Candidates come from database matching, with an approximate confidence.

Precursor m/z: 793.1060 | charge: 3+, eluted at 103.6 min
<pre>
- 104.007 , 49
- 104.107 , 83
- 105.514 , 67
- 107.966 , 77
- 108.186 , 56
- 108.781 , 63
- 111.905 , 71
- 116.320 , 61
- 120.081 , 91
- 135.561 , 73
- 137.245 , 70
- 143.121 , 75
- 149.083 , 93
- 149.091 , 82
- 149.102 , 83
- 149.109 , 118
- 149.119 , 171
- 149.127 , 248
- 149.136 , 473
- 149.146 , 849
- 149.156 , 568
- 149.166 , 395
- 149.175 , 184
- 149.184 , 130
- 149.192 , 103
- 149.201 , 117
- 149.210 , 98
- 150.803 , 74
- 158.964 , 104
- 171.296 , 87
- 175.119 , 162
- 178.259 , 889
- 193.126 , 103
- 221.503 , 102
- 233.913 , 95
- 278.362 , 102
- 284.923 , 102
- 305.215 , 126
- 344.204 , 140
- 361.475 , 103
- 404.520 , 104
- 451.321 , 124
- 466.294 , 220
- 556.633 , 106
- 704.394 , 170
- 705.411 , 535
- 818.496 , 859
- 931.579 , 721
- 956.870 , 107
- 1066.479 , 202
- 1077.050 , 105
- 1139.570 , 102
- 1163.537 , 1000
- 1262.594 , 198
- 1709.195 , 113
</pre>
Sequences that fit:
- [TMTpro]-EITGLLLAVPSC[Carbamidomethyl]DISLTDR	90%
PTMs: a TMTpro tag on the N-terminus and carbamidomethylation on C12; Formula: C97[13C]7H178N24[15N]2O34S; Theoretical neutral mass: 2376.2895 Da; Explained intensity: 33%; Backbone bonds with an ion: 7 of 18; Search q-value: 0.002; Species: Mus musculus; Measured neutral mass: 2376.296 Da
Annotation: 1163.54 (y10), 818.50 (b5), 931.58 (b6), 705.41 (b4), 1066.48 (y9), 704.39 (y6), 175.12 (y1), 305.22 (tag ion)

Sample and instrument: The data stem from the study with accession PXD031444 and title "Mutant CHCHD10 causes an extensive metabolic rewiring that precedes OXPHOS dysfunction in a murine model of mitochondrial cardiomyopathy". Derived from Mus musculus. Experimental condition: material: heart. Proteolysis: trypsin. The peptide ions were fragmented by HCD; the mass spectrometer was Orbitrap Fusion Lumos.